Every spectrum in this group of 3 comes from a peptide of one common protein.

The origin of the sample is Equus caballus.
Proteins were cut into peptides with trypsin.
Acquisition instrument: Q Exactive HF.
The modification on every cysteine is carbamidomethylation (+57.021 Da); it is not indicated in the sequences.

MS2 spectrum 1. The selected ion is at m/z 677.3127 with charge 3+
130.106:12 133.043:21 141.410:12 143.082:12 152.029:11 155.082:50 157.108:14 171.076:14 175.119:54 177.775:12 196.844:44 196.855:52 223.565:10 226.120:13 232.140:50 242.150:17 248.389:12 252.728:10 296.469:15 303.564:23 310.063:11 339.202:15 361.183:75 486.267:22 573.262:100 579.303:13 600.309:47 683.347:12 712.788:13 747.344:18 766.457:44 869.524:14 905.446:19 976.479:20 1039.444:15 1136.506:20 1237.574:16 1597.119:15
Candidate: RITDNM(+15.99)FCAGFKPDEGR
Posterior probability: 99%
Fragment matches: 175.12 y1; 232.14 y2; 361.18 y3; 573.26 y5; 905.45 y8; 976.48 y9; 1136.51 y10; 486.27 b4; 600.31 b5; 747.34 b6; 157.11 y1-H2O; 683.35 y6-H2O; 133.04 imm(C(cam))

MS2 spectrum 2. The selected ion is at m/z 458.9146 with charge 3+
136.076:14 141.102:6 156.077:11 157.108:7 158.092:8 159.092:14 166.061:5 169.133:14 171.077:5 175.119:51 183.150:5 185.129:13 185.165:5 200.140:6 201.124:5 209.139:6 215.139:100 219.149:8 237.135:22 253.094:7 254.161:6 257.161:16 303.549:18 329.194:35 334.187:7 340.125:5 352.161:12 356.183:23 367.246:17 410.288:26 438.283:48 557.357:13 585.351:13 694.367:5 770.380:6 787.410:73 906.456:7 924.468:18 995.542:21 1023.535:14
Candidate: RPIAFSDHVHPV
Posterior probability: 99%
Fragment matches: 215.14 y2; 254.16 b2; 367.25 b3; 438.28 b4; 585.35 b5; 787.41 b7; 924.47 b8; 1023.54 b9; 334.19 y3-H2O; 237.14 b2-NH3; 175.12 b3-H2O^2; 770.38 b7-NH3; 906.46 b8-H2O; 410.29 a4; 557.36 a5; 995.54 a9; 185.13 int IA; 253.09 int DH; 340.13 int SDH; 352.16 int DHV

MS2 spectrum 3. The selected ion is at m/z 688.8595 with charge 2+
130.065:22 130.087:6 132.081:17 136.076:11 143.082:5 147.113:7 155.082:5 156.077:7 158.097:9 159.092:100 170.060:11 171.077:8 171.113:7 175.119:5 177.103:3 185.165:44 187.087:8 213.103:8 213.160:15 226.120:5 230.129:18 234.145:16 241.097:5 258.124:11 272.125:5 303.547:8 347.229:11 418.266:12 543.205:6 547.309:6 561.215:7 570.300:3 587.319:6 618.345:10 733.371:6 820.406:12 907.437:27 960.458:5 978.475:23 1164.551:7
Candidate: LVWASSDAEALSK
Posterior probability: 99%
Fragment matches: 147.11 y1; 234.15 y2; 347.23 y3; 418.27 y4; 547.31 y5; 618.35 y6; 733.37 y7; 820.41 y8; 907.44 y9; 978.48 y10; 1164.55 y11; 213.16 b2; 130.09 y1-NH3; 960.46 y10-H2O; 185.17 a2; 230.13 int WA-CO; 258.12 int WA; 272.13 int AEA; 159.09 imm(W)

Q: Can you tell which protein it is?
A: Prothrombin (F2, F7BFJ1).

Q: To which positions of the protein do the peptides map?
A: LVWASSDAEALSK (235-247), RPIAFSDHVHPV (470-481), RITDNMFCAGFKPDEGR (543-559).

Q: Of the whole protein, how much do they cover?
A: In residues: 42 of 622, or 7%.